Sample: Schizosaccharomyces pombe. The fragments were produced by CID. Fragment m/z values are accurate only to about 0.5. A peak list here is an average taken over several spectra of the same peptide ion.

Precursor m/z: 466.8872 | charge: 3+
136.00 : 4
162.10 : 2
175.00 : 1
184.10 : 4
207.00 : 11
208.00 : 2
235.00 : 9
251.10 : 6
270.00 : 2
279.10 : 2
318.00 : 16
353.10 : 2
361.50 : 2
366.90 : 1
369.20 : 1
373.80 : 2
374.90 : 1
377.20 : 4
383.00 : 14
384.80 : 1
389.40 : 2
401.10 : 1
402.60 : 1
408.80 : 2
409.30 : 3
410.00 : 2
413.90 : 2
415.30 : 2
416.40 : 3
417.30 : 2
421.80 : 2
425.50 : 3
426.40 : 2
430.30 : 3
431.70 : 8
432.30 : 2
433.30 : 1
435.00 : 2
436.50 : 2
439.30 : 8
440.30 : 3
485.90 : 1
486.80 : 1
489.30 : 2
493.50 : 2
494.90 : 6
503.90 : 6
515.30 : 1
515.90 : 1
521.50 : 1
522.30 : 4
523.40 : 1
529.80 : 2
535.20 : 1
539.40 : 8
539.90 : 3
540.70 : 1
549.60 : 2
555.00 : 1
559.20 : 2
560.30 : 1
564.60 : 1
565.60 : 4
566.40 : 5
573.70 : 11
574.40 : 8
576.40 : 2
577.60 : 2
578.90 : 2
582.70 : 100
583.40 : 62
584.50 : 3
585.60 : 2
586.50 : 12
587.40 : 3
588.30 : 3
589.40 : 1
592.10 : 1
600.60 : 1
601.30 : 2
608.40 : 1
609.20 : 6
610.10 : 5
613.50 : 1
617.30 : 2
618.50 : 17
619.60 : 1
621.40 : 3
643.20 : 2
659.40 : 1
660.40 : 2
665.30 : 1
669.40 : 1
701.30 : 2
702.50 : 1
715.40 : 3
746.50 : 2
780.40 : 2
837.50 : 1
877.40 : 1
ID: YASAEMSHLFSR
Certainty: near certain
Modified residues: none
Elemental formula: C61H91N17O19S
Intensity explained: 44%
Cleavages seen: 6 of 11
Interpreted peaks: a2 207.00 | b2 235.00 | b6-H2O(2+) 318.00 | y10-H2O(3+) 383.00 | y3 409.30 | y7(2+) or b8(2+) 439.30 | y8(2+) 503.90 | y9(2+) 539.40 | y10-H2O(2+) 573.70 | y10(2+) 582.70 | y11(2+) 618.50 | y6 746.50